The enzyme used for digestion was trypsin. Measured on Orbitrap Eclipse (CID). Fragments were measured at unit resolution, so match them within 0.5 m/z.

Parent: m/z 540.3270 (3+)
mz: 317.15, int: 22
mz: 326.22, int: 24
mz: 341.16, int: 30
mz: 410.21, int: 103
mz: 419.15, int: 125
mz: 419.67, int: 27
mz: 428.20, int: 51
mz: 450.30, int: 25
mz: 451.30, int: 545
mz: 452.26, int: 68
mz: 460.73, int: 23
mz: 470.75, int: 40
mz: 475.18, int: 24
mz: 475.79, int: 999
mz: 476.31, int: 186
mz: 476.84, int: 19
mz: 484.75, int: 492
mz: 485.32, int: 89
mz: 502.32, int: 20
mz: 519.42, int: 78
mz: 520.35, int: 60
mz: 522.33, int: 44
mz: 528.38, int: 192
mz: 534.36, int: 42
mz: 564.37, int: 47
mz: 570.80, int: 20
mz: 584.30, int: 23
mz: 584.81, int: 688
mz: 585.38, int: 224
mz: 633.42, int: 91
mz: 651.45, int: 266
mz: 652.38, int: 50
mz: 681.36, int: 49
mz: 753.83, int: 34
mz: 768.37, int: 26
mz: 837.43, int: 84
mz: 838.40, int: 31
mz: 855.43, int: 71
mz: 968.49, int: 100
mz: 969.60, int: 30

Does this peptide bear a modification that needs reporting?
Yes - a TMTpro tag on the N-terminus and a TMTpro tag on K9.

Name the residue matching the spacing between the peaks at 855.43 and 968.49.
The observed gap, 113.06, agrees with the residue mass of leucine or isoleucine (L/I), 113.08.

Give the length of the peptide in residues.
9 amino acid residues.

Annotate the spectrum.
326.22 (y3^2+) | 419.15 (b1) | 428.20 (b5^2+) | 451.30 (y1) | 452.26 (y1 iso1) | 460.73 (y6-H2O^2+) | 475.79 (b6-H2O^2+) | 484.75 (b6^2+) | 519.42 (y7^2+) | 564.37 (b2-H2O) | 584.81 (b8^2+) | 633.42 (y3-H2O) | 651.45 (y3) | 652.38 (y3 iso1) | 681.36 (b3) | 768.37 (b4) | 837.43 (b5-H2O) | 855.43 (b5) | 968.49 (b6) | 969.60 (b6 iso1)

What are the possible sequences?
[+304.2071]-NYVSSLLSK[+304.2071] - 98%